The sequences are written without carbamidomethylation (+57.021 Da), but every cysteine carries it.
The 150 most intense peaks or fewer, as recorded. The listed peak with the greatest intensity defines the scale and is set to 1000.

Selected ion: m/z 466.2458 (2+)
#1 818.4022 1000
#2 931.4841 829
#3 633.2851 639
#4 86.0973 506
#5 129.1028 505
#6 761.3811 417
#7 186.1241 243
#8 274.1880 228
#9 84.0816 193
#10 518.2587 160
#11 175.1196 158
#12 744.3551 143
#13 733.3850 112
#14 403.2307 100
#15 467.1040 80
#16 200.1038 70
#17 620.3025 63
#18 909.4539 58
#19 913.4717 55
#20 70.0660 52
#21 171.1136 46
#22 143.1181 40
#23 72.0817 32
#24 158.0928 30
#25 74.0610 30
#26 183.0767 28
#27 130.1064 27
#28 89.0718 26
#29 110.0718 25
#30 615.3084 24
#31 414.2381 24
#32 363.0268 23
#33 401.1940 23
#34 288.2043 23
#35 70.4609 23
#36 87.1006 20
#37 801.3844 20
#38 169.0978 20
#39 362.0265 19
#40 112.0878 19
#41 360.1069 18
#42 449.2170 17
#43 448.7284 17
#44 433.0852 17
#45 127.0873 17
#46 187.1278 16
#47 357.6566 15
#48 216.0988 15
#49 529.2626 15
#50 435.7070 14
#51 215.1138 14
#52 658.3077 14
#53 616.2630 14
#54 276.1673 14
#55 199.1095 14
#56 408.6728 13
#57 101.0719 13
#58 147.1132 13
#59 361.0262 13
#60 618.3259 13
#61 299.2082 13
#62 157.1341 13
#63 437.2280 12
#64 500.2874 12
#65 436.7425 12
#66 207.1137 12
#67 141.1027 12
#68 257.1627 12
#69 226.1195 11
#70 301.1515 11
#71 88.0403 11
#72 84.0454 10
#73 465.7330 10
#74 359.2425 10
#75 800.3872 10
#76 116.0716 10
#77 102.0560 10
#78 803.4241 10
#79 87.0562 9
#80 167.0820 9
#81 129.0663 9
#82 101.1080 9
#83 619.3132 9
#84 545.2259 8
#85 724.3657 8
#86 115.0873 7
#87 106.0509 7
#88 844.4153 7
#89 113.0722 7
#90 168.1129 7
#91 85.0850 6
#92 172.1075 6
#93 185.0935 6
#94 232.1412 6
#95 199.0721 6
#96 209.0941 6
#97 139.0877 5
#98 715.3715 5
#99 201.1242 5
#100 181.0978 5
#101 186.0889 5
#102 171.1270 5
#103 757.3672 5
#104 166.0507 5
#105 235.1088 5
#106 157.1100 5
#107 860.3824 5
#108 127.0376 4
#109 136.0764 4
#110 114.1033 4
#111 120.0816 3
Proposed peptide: LGKDDEVR 0.99
Molecular formula: C38H66N12O15
Monoisotopic mass: 930.4771 Da
Precursor mass error: -0.0 ppm
Explained intensity: 74%
Precursor neutral mass: 930.477 Da
Termini: one end was not made by the enzyme
Order not shown by the fragments: none
Peaks accounted for: 175.1196 = y1; 274.1880 = y2; 403.2307 = y3; 518.2587 = y4; 633.2851 = y5; 761.3811 = y6; 818.4022 = y7; 171.1136 = b2; 299.2082 = b3; 414.2381 = b4; 529.2626 = b5; 658.3077 = b6; 757.3672 = b7; 157.1100 = y1-H2O; 158.0928 = y1-NH3; 257.1627 = y2-NH3; 616.2630 = y5-NH3; 744.3551 = y6-NH3; 800.3872 = y7-H2O; 401.1940 = y7-NH3^2; 199.1095 = b4-NH3^2; 143.1181 = a2; 931.4841 = precursor; 186.1241 = internal-GK; 301.1515 = internal-GKD; 360.1069 = internal-DDE; 72.0817 = imm V; 84.0454 = imm E-H2O; 84.0816 = imm K-NH3; 86.0973 = imm L/I; 88.0403 = imm D; 101.1080 = imm K; 102.0560 = imm E; 112.0878 = imm R-NH3; 85.0850 = imm K-NH3 iso1; 87.1006 = imm L/I iso1; 187.1278 = internal-GK iso1

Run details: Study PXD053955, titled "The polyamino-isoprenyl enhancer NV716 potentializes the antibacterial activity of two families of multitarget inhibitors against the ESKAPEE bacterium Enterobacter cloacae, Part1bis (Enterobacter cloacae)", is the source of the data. The sample material stems from Enterobacter cloacae. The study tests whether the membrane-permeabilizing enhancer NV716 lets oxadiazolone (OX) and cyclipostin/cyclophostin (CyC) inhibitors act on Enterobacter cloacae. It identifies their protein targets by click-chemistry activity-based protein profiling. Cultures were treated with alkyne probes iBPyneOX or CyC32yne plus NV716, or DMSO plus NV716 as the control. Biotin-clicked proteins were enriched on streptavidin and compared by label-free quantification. Recorded for this sample: strain: ATCC 23355; material: cell lysate; extract: streptavidin enrichment of click-labelled proteins. Protein digestion was performed with trypsin. The spectra were recorded on Q Exactive Plus. Fragment peaks have been charge-reduced to 1+ wherever their charge could be determined.